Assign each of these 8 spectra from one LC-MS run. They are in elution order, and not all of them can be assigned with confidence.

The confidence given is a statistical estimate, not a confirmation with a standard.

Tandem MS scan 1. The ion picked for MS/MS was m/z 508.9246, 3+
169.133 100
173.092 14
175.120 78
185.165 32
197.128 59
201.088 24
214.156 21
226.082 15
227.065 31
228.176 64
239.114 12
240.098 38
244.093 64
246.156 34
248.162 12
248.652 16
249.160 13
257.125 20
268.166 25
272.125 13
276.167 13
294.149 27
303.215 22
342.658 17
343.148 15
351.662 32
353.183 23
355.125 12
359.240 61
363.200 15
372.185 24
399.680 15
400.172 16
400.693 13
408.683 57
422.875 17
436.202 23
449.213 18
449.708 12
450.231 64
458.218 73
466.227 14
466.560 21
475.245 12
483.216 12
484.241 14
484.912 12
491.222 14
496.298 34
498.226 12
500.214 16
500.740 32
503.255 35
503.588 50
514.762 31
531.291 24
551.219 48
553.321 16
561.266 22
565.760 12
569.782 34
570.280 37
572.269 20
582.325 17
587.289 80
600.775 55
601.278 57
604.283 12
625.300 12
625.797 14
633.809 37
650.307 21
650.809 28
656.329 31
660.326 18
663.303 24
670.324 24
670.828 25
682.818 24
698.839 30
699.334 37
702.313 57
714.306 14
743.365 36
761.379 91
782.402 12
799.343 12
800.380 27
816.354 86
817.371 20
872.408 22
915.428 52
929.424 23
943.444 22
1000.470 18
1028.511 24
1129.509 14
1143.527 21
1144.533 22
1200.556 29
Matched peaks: 175.120 [y1+]; 359.240 [y3+]; 601.278 [y10++ isotope]; 600.775 [y10++]; 503.588 [prec-NH3+++ isotope]; 743.365 [y6+]; 503.255 [prec-NH3+++]; 246.156 [y2+]; 496.298 [y4+]; 656.329 [y5+]; 698.839 [y12++]; 1200.556 [y10+]; 650.809 [y11++ isotope]; 372.185 [y6++]; 872.408 [y7+]; 943.444 [y8+]; 466.560 [y12+++ isotope]; 650.307 [y11++]; 582.325 [b5+]; 248.652 [y4++]; 466.227 [y12+++]; 1129.509 [y9+]; 782.402 [b7+]
Peptide call: KPVAE(cam)AESC(cam)HLAR - 50% or K(cam)PVAEAESC(cam)HLAR - 15% or KPVAEAE(cam)SC(cam)HLAR - 10%

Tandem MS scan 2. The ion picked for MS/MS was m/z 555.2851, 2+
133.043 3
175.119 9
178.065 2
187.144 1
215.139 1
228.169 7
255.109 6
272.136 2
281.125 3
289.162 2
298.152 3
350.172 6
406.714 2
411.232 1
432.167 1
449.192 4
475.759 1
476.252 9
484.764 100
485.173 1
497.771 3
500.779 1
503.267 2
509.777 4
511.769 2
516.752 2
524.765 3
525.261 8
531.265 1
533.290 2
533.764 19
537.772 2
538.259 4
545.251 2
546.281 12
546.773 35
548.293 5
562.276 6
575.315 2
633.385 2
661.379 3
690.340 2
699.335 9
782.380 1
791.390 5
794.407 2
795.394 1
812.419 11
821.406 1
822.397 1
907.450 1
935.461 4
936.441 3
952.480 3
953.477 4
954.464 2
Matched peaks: 484.764 [y7++]; 546.773 [prec-NH3++]; 546.281 [prec-H2O++]; 812.419 [y6+]; 699.335 [y5+]; 476.252 [y7-NH3++]; 175.119 [y1+]; 562.276 [y4+]; 350.172 [y5++]; 548.293 [b4+]; 449.192 [y3+]; 661.379 [b5+]; 281.125 [b2-NH3+]; 298.152 [b2+]; 133.043 [imm. C(cam)]; 406.714 [y6++]; 272.136 [y2-NH3+]; 289.162 [y2+]; 633.385 [a5+]; 545.251 [y4-NH3+]; 821.406 [b6+]; 795.394 [y6-NH3+]; 411.232 [b3+]; 531.265 [b4-NH3+]; 432.167 [y3-NH3+]
Peptide call: (+26)-DRLHLC(cam)NR - 85%
Explained intensity: 70% | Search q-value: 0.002 | Order not shown by the fragments: none

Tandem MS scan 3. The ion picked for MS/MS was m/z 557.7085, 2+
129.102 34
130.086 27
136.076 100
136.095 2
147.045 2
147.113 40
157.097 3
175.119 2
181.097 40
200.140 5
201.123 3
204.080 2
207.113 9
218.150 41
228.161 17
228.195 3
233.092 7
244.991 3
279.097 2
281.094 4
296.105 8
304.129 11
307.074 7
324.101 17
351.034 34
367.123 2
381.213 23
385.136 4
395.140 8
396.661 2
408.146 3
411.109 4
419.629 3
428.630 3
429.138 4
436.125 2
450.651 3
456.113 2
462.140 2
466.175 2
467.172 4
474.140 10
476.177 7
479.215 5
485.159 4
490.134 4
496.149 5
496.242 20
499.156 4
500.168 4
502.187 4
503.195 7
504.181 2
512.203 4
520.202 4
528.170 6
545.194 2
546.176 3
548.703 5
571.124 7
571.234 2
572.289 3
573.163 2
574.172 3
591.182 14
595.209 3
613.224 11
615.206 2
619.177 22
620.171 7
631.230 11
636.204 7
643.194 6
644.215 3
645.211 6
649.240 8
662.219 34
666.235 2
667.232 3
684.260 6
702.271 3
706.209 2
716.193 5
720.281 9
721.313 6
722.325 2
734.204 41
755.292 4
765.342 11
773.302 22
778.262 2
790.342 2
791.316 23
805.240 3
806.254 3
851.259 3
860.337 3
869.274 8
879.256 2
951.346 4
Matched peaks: 136.076 [imm. Y]; 218.150 [y2+]; 734.204 [b6+]; 147.113 [y1+]; 129.102 [y1-H2O+]; 130.086 [y1-NH3+]; 791.316 [y7+]; 381.213 [y3+]; 773.302 [y7-H2O+]; 619.177 [b5+]; 496.242 [y4+]; 324.101 [b2+]; 591.182 [a5+]; 631.230 [y5-H2O+]; 720.281 [y6+]; 296.105 [a2+]; 649.240 [y5+]; 395.140 [b3+]; 476.177 [y8++]; 479.215 [y4-NH3+]; 200.140 [y2-H2O+]; 716.193 [b6-H2O+]; 548.703 [prec-H2O++]; 411.109 [int AAE(al)D]; 467.172 [y8-H2O++]; 951.346 [y8+]; 702.271 [y6-H2O+]; 201.123 [y2-NH3+]; 279.097 [int DY]; 706.209 [a6+]; 456.113 [int C(cam)AAE(al)]; 879.256 [b7-H2O+]; 466.175 [b4+]
Peptide call: YC(cam)AAEDYAK plus an aluminium ion in place of three protons (+23.958 Da), site not determined - 90%

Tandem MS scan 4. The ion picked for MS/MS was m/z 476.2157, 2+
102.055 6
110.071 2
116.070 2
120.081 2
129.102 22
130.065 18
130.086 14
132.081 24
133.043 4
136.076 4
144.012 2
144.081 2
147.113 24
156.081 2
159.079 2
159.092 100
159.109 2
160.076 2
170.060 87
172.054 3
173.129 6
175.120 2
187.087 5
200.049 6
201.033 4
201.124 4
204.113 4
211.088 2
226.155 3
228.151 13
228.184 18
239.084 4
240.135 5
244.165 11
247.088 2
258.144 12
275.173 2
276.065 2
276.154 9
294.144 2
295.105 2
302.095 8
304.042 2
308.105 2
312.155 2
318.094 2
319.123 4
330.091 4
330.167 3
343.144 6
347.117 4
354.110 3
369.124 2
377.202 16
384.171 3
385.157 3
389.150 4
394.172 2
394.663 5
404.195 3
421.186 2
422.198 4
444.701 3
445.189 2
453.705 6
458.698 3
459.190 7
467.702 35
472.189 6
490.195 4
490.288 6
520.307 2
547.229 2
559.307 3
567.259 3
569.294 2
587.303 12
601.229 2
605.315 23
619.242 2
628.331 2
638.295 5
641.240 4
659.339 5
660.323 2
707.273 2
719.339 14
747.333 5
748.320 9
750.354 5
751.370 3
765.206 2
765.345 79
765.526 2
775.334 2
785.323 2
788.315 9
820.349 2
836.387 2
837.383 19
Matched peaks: 159.092 [imm. W]; 765.345 [y6+]; 467.702 [prec-NH3++]; 147.113 [y1+]; 605.315 [y5+]; 129.102 [y1-H2O+]; 377.202 [y3+]; 130.086 [y1-NH3+]; 587.303 [y5-H2O+]; 258.144 [y2-H2O+]; 748.320 [y6-NH3+]; 276.154 [y2+]; 490.288 [y4+]; 102.055 [imm. E]; 747.333 [y6-H2O+]; 490.195 [int C(cam)S(fo)LT]; 389.150 [int C(cam)S(fo)L]; 347.117 [b2+]; 319.123 [a2+]; 133.043 [imm. C(cam)]; 330.167 [int S(fo)LT]; 312.155 [int S(fo)LT-H2O]; 276.065 [int C(cam)S(fo)]
Peptide call: WC(cam)S(fo)LTEK - 90%
Explained intensity: 48% | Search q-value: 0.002 | Order not shown by the fragments: none

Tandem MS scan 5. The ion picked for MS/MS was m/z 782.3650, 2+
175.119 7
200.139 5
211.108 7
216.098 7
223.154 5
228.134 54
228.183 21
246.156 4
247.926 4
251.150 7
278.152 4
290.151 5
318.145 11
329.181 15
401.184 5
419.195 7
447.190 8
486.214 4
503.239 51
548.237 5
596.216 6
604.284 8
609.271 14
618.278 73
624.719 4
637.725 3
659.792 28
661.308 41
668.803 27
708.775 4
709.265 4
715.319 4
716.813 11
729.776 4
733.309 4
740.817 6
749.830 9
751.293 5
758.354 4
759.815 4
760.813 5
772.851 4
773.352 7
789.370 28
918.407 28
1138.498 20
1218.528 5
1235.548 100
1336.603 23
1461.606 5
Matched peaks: no ion series assigned
Peptide call: none found

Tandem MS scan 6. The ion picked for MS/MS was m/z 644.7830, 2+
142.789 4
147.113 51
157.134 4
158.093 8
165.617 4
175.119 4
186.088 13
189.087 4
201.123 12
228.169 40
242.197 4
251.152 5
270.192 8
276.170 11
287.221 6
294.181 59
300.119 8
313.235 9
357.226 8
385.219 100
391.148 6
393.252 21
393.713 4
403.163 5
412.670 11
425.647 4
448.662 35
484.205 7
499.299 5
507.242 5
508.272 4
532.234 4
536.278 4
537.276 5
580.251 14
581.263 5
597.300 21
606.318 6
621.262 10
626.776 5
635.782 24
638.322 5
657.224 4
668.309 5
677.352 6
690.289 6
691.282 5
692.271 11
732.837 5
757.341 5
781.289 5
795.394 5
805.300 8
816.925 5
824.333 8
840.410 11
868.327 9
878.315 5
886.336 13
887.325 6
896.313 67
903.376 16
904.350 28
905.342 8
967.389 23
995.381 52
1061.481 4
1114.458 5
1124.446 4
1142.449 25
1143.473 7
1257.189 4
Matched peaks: no ion series assigned
Peptide call: unknown

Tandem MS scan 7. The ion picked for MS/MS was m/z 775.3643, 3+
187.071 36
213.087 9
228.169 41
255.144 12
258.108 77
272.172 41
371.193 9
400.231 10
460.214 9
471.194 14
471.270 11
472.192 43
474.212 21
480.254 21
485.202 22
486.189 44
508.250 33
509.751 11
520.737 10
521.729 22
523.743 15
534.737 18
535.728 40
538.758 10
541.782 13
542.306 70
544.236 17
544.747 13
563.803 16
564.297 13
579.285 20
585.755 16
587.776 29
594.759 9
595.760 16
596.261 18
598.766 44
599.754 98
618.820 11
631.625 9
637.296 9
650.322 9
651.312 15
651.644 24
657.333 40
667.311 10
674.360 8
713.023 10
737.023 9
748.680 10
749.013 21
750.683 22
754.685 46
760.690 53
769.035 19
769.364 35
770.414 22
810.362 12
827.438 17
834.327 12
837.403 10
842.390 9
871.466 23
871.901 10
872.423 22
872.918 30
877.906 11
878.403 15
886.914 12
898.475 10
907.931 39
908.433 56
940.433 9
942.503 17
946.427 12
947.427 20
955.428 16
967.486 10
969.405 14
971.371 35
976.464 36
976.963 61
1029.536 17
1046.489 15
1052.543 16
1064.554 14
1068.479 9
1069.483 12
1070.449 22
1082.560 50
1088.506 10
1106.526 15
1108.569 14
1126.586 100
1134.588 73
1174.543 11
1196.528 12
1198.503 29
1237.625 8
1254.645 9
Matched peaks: no ion series assigned
Peptide call: no confident match

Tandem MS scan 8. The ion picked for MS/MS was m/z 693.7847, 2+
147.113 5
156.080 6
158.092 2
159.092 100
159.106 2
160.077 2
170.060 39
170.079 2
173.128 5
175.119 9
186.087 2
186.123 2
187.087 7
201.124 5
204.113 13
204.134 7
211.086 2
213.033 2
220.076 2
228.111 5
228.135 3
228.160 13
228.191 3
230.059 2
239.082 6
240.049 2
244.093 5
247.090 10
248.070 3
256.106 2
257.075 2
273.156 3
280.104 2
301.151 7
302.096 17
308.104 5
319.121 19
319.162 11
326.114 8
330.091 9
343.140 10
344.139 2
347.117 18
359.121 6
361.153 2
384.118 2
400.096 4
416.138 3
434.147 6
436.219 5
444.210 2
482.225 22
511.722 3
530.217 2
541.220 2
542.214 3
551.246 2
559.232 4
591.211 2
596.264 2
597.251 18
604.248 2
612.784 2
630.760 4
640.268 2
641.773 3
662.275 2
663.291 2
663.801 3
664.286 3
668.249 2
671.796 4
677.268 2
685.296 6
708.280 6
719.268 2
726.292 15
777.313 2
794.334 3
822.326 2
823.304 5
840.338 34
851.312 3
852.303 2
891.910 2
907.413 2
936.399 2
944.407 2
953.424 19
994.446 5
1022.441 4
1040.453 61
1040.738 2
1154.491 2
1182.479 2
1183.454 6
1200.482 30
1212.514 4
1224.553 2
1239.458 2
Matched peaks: 159.092 [imm. W]; 1040.453 [y9+]; 840.338 [y7+]; 1200.482 [y10+]; 482.225 [y4+]; 319.121 [a2+]; 953.424 [y8+]; 347.117 [b2+]; 597.251 [y5+]; 726.292 [y6+]; 319.162 [y3+]; 301.151 [y3-H2O+]; 204.134 [y2+]; 434.147 [b3+]; 359.121 [int NED]; 708.280 [y6-H2O+]; 823.304 [y7-NH3+]; 147.113 [y1+]; 201.124 [int SL]; 244.093 [int NE]; 173.128 [int SL-CO]; 1022.441 [y9-H2O+]; 416.138 [b3-H2O+]; 248.070 [int C(cam)S]; 511.722 [y9-H2O++]; 228.135 [int LN]; 444.210 [int SLNE]; 186.123 [y2-H2O+]; 822.326 [y7-H2O+]; 220.076 [int C(cam)S-CO]; 936.399 [y8-NH3+]; 361.153 [int C(cam)SL]; 1182.479 [y10-H2O+]; 230.059 [int C(cam)S-H2O]
Peptide call: WC(cam)SLNEDYS(fo)GK - 90%
Explained intensity: 60% | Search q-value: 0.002 | Order not shown by the fragments: none

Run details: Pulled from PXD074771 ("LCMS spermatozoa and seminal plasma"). Sample organism: Equus caballus. Ejaculates separated into seminal plasma and sperm pellet; proteins digested and analysed by Vanquish nanoLC with Orbitrap Exploris 240 in DDA mode; Sequest HT search against horse UniProt proteome, 1% FDR. Sample conditions: material: spermatozoa (semen pellet). Proteolytic enzyme: trypsin. Spectra were acquired by HCD fragmentation.